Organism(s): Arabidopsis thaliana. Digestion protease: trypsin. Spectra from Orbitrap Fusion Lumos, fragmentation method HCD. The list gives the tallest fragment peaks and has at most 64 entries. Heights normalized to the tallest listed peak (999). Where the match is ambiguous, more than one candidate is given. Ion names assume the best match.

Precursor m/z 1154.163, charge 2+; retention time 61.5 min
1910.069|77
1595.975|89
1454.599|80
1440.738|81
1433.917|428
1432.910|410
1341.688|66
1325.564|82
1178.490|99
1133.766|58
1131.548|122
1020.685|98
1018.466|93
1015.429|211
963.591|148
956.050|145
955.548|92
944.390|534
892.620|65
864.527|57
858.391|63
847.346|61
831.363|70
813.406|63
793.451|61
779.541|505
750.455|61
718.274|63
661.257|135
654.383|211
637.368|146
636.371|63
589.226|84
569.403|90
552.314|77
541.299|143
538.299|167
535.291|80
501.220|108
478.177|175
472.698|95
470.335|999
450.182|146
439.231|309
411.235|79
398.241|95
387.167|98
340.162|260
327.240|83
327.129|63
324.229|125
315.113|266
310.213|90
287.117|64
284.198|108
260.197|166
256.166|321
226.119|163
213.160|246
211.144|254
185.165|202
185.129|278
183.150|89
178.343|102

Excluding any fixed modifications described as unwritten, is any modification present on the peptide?
Yes. To report: carbamidomethylation on C7.

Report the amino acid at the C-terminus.
Lysine (K)

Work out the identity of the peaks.
y2+ +LK (260.197), y4+ +PL (470.335), y5+ +V (569.403), y7+ +PL (779.541), y8+ +L (892.620), y9+ +Q (1020.685), y10+ +I (1133.766), y13+ +PTT (1432.910), y14+ +Y (1595.975), y17+ +PGC(+57.02) (1910.069), y17++ (955.548), b2+ +LV (213.160), b3+ +A (284.198), b4+ +N (398.241), b6+ +PG (552.314), b6-NH3+ (535.291), b8-NH3+ (858.391), a2+ (185.165), int PLV (310.213), int PGC(+57.02) (315.113), int LPL (324.229), int ANPG (340.162), int PGC(+57.02)Y (478.177), int PTTIQ (541.299), int PTTIQL (654.383), y17++ isotope (956.050), y13+ isotope (1433.917)

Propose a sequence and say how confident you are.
{"LVANPGC(+57.02)YPTTIQLPLVPLLK": "99%"}

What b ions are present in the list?
b2, b3, b4 and b6.